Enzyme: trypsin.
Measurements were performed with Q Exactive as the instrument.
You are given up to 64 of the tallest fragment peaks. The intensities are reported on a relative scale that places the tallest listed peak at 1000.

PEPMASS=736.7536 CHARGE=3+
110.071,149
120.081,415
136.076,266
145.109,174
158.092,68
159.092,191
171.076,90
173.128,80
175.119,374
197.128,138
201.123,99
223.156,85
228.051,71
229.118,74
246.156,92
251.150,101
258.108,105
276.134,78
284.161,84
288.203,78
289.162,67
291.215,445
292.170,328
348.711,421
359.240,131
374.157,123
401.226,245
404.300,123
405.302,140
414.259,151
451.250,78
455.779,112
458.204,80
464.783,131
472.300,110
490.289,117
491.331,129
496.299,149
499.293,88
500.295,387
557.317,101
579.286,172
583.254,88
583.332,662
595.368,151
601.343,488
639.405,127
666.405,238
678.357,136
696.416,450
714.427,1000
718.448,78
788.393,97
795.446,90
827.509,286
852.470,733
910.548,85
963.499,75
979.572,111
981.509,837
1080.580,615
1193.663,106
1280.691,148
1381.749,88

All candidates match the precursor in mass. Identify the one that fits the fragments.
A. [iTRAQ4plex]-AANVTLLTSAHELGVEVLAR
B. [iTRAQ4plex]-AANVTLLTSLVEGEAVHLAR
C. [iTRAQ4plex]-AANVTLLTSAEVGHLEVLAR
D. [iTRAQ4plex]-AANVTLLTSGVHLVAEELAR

Candidate B.

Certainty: 99%
Identified fragments: [(110.07, "Imm-H"), (145.11, "intact tag"), (158.09, "y1-17"), (173.13, "internal VT-28"), (175.12, "y1"), (201.12, "internal VT"), (223.16, "internal HL-28"), (229.12, "internal VE"), (246.16, "y2"), (251.15, "internal HL"), (258.11, "internal GEA"), (359.24, "y3"), (401.23, "b3"), (472.30, "a4"), (496.30, "y4"), (500.30, "b4"), (583.33, "b5-18"), (595.37, "y5"), (601.34, "b5"), (666.41, "y6"), (696.42, "b6-18"), (714.43, "b6"), (795.45, "y7"), (827.51, "b7"), (852.47, "y8"), (910.55, "b8-18"), (963.50, "y9-18"), (981.51, "y9"), (1080.58, "y10"), (1193.66, "y11"), (1280.69, "y12"), (1381.75, "y13")]